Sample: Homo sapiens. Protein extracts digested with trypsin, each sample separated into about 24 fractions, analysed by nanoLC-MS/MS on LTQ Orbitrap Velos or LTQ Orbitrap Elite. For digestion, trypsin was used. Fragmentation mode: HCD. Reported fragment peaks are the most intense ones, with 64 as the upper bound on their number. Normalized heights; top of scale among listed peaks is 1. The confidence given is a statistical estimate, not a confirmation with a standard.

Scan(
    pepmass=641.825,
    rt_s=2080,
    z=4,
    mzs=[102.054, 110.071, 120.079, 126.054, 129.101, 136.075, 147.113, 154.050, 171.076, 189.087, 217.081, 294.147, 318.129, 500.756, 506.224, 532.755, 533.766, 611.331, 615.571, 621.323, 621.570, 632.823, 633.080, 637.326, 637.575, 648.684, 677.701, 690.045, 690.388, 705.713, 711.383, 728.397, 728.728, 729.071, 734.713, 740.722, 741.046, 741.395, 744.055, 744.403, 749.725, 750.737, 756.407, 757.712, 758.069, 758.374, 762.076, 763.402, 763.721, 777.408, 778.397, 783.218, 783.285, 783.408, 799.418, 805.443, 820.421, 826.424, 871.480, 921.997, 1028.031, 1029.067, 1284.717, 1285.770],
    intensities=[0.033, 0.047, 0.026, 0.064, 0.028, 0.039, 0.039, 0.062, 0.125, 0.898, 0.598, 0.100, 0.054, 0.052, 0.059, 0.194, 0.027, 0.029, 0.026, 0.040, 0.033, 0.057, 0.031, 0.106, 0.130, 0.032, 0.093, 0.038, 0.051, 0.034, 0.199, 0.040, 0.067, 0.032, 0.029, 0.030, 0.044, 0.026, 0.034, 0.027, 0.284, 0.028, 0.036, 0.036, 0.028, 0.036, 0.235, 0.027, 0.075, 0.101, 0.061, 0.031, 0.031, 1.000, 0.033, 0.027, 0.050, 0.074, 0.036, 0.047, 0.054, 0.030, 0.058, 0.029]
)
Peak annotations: y1 +K = 147.113, y2 +M(ox) = 294.147, y4 +PD = 506.224, y9 2+ = 532.755, y17 3+ = 648.684, y18 3+ +S = 677.701, y19 3+ +T = 711.383, y20 3+ +D = 749.725, y21 3+ +T = 783.408, y22 3+ +E = 826.424, b2 +SE = 217.081, b3 +T = 318.129, b21 3+ = 757.712, y1-H2O = 129.101, y9-CH4SO 2+ = 500.756, a2 = 189.087, precursor-H2O 4+ = 637.326, precursor-NH3 4+ = 637.575, immonium E = 102.054, immonium H = 110.071
Top hit: SETDTSLIRGLVLDHGARHPDM(ox)K, probability 0.90
Molecular formula: C107H178N34O37S; Theoretical neutral mass: 2563.2813 Da; Explained intensity: 66%; Bonds covered: 10 of 22